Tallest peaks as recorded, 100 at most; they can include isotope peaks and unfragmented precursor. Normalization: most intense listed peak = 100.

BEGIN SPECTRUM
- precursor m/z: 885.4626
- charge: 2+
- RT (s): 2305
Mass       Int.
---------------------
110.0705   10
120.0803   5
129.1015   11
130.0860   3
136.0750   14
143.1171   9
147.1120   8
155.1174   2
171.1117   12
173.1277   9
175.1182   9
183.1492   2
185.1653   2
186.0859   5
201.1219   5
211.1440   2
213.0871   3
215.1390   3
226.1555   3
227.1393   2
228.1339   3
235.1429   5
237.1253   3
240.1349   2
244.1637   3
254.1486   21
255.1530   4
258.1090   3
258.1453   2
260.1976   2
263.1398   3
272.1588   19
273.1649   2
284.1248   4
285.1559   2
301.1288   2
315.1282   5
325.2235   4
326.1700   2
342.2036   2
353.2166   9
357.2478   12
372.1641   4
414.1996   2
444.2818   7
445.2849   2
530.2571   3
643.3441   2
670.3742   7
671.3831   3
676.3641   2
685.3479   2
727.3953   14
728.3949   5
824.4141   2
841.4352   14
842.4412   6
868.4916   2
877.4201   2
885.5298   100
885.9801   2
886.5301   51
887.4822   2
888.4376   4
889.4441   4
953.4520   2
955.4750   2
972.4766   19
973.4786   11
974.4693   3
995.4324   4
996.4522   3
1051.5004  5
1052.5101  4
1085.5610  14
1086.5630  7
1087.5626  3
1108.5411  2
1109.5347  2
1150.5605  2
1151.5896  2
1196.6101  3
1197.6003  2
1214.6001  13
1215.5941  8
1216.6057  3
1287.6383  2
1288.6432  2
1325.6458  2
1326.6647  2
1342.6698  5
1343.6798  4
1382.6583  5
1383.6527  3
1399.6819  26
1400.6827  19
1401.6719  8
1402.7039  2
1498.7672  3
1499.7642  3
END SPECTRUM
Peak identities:
129.1015 → y1-H2O
130.0860 → y1-NH3
143.1171 → a2
147.1120 → y1
171.1117 → b2
173.1277 → internal-TV-CO
183.1492 → internal-PI-CO
186.0859 → internal-GQ
201.1219 → internal-TV
211.1440 → internal-PI
215.1390 → internal-LT
240.1349 → internal-TVG-H2O
244.1637 → a3
254.1486 → b3-H2O
255.1530 → b3-H2O M+1
258.1090 → internal-QE
258.1453 → internal-TVG
260.1976 → y2
272.1588 → b3
273.1649 → b3 M+1
284.1248 → internal-GPE
285.1559 → internal-VGQ
315.1282 → internal-GQE
353.2166 → b4-H2O
357.2478 → y3
414.1996 → internal-VGQE
444.2818 → y4
445.2849 → y4 M+1
670.3742 → y6
671.3831 → y6 M+1
685.3479 → b7
727.3953 → y7
728.3949 → y7 M+1
824.4141 → y8-NH3
841.4352 → y8
842.4412 → y8 M+1
972.4766 → y9
973.4786 → y9 M+1
1085.5610 → y10
1086.5630 → y10 M+1
1087.5626 → y10 M+2
1214.6001 → y11
1215.5941 → y11 M+1
1216.6057 → y11 M+2
1325.6458 → y12-NH3
1342.6698 → y12
1343.6798 → y12 M+1
1382.6583 → y13-NH3
1383.6527 → y13-NH3 M+1
1399.6819 → y13
1400.6827 → y13 M+1
Likeliest peptide: GLTVGQEIMNGPESPIK
Reliability: near certain
Competing matches: none in contention
Modified residues: none | Molecular formula: C76H128N20O26S | Error: +4.4 ppm | Share of listed intensity explained: 54% | Order not shown by the fragments: G1-L2, P12-E13

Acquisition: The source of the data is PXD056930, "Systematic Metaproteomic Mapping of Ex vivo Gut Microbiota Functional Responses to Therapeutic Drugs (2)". The sample: organism: human gut metagenome; material: feces (ex vivo cultured gut microbiota). Digestion: trypsin. The instrument in this experiment was Orbitrap Exploris 480; ions were fragmented by HCD.